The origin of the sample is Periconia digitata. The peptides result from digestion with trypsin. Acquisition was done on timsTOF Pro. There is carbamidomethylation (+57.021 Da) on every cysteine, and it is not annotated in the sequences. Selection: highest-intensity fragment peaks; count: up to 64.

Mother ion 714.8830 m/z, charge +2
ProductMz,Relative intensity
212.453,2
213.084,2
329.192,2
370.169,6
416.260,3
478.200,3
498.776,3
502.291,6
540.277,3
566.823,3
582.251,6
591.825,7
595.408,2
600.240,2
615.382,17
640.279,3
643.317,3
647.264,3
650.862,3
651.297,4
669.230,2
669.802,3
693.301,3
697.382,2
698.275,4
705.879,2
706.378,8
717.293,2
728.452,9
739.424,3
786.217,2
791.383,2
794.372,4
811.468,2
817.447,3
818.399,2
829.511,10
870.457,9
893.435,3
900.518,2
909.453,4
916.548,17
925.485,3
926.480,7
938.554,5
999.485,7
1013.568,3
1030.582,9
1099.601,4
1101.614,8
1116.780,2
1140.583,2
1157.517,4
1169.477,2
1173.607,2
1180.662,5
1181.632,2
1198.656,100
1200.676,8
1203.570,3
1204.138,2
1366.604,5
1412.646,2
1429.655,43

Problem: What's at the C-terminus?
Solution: R, arginine.

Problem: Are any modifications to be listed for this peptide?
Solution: Negative.

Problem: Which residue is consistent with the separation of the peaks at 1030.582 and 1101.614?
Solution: Difference 71.032, in line with alanine (A) (residue mass 71.037).

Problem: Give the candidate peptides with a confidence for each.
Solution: ETPANSTLLIDVR (very high)

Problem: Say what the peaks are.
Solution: 213.084 b2-H2O, 370.169 int. PANS, 502.291 y4, 582.251 b6-H2O, 615.382 y5, 705.879 precursor-H2O(2+), 706.378 precursor-NH3(2+), 728.452 y6, 829.511 y7, 909.453 b9-H2O, 916.548 y8, 1013.568 y9-NH3, 1030.582 y9, 1101.614 y10, 1180.662 y11-H2O, 1181.632 y11-NH3, 1198.656 y11

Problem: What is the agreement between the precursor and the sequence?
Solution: Theoretical m/z 714.8883; mass error -7.4 ppm.